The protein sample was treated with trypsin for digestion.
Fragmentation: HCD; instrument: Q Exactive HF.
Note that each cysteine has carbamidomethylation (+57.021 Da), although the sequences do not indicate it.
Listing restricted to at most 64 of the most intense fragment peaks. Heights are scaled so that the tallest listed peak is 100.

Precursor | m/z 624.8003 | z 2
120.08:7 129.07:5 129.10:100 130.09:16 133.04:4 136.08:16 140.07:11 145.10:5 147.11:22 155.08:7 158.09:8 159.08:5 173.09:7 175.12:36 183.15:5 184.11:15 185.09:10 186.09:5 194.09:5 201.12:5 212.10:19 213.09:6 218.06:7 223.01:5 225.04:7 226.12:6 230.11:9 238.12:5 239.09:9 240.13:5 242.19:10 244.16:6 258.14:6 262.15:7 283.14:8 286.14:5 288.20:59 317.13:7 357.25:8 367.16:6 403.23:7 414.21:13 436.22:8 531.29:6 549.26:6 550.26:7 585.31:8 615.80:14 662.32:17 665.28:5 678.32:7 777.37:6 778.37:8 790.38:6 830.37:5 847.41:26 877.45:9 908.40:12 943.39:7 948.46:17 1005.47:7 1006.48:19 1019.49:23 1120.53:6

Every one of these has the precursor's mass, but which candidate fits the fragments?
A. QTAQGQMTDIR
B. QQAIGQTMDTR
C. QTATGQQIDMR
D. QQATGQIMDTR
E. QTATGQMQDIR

Answer: E

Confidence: confident
Ions assigned: y1 (175.12), y2 (288.20), y3 (403.23), y4 (531.29), y5 (662.32), y6 (790.38), y7 (847.41), y8 (948.46), y9 (1019.49), y10 (1120.53), b2 (230.11), y1-NH3 (158.09), y7-NH3 (830.37), b2-H2O (212.10), b2-NH3 (213.09), b3-H2O (283.14), b9-H2O (943.39), precursor-H2O 2+ (615.80), int. GQM (317.13)